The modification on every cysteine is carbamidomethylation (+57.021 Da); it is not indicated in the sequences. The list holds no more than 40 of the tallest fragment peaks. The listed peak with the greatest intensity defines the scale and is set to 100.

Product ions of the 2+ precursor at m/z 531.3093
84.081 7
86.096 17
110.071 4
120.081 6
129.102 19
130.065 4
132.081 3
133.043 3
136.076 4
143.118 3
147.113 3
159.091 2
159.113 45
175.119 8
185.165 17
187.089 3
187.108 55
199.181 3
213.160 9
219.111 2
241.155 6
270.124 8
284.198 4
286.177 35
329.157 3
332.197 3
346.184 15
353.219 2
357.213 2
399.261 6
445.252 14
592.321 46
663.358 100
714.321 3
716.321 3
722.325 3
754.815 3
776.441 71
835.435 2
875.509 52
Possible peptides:
1. SVVIAFVGNR: almost certain
Elemental formula: C48H80N14O13; Monoisotopic mass: 1060.6029 Da; Error: +1.1 ppm; Bonds covered: 7 of 9; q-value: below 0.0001; Neutral mass: 1060.604 Da; Residues whose order the peaks leave open: S1-V2, G8-N9
Ions assigned: immonium L/I (86.096) | immonium F (120.081) | a(2) (159.113) | y(1) (175.119) | VI-CO internal (185.165) | b(2) (187.108) | VI internal (213.160) | AF internal (219.111) | VIA internal (284.198) | b(3) (286.177) | y(3)-NH3 (329.157) | IAF internal (332.197) | y(3) (346.184) | b(4) (399.261) | y(4) (445.252) | y(5) (592.321) | y(6) (663.358) | y(7) (776.441) | y(8) (875.509)

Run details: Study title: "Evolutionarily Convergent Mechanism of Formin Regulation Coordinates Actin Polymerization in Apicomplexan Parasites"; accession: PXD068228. Organism(s): Toxoplasma gondii ME49. Sample conditions: strain: ME49; extract: in-gel tryptic digest. Protease used: trypsin. The data come from Orbitrap Eclipse.